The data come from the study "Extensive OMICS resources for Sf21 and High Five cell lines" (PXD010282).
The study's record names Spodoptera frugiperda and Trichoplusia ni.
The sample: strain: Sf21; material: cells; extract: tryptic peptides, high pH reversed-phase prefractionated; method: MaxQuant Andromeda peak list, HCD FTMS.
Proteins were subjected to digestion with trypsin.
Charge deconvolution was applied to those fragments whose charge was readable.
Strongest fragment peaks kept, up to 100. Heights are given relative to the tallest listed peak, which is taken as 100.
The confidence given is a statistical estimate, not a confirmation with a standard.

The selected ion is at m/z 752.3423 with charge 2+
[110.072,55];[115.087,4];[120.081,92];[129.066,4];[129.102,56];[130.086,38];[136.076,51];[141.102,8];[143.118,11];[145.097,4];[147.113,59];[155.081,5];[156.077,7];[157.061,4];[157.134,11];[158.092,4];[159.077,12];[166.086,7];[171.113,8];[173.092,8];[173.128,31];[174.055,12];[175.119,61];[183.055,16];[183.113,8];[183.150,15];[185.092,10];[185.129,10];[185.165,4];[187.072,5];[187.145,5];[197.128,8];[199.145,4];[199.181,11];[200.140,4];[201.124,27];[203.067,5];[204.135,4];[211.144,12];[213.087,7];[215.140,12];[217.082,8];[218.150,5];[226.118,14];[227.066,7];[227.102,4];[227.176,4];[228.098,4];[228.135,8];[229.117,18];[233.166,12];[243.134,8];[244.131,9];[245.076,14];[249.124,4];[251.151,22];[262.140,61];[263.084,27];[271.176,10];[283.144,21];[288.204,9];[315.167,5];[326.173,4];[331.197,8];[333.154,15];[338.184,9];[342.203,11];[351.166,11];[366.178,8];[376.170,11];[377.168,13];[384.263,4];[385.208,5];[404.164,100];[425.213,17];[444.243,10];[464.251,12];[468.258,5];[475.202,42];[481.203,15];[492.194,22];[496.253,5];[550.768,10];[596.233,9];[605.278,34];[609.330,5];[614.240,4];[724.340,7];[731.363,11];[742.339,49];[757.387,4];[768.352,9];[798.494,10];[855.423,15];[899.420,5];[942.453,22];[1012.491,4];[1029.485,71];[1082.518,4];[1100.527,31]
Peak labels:
404.164: b3
120.081: imm(F)
1029.485: y9
262.140: y2
147.113: y1
129.102: y1-H2O
110.072: imm(H)
742.339: y6
475.202: b4
130.086: y1-NH3
605.278: y5
1100.527: y10
173.128: internal SL-CO
201.124: internal SL
263.084: a2
251.151: internal LH
942.453: y8
492.194: y4
229.117: internal LD
425.213: internal SSLH
481.203: internal HLDD
855.423: y7
377.168: y3
159.077: internal AS
157.134: internal LA-CO
376.170: a3
185.129: internal LA
550.768: y10^2+
338.184: internal SLH
244.131: y2-H2O
183.113: internal SL-H2O
366.178: internal HLD
1082.518: y10-H2O
1012.491: b9
First choice: C(pyrocam)FLASSLHLDDDK, 0.70